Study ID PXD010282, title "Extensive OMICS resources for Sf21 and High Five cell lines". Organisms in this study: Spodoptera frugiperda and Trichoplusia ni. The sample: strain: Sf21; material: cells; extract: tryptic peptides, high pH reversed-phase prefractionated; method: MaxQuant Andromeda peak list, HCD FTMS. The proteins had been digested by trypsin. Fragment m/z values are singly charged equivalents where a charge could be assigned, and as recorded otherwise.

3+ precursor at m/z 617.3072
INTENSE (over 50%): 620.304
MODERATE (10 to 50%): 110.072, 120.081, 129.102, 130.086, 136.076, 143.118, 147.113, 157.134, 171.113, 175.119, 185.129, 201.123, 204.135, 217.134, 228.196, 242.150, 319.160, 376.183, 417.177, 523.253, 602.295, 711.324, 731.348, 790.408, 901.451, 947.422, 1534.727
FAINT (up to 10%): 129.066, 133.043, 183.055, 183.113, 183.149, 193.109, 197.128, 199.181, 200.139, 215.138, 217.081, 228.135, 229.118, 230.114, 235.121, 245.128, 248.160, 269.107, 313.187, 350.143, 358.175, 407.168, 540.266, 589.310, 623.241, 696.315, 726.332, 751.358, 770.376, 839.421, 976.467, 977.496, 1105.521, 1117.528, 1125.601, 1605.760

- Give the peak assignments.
  147.113: y(1) +K, 204.135: y(2) +G, 319.160: y(3) +N[+0.9840], 376.183: y(4) +G, 523.253: y(5) +F, 620.304: y(6) +P, 790.408: y(8) +GL, 217.081: b(2) +TD, 623.241: b(6), 947.422: b(10), 1117.528: b(12) +LG, 129.102: y(1)-H2O, 130.086: y(1)-NH3, 358.175: y(4)-H2O, 143.118: int IG-CO, 171.113: int IG, 217.134: int PF-CO, 228.135: int IGG, 245.128: int PF, 350.143: int DPH, 407.168: int PHDG, 417.177: int PFGN[+0.9840], 110.072: Imm-H, 120.081: Imm-F

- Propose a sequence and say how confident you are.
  {"TDPHDGPIGGLGLPFGN[+0.9840]GK": "99%"}

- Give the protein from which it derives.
  Uncharacterized protein LOC118275178 (LOC118275178, A0A9R0DD94, Spodoptera frugiperda), residues 276 to 294 (other genes whose proteins hold it: 1).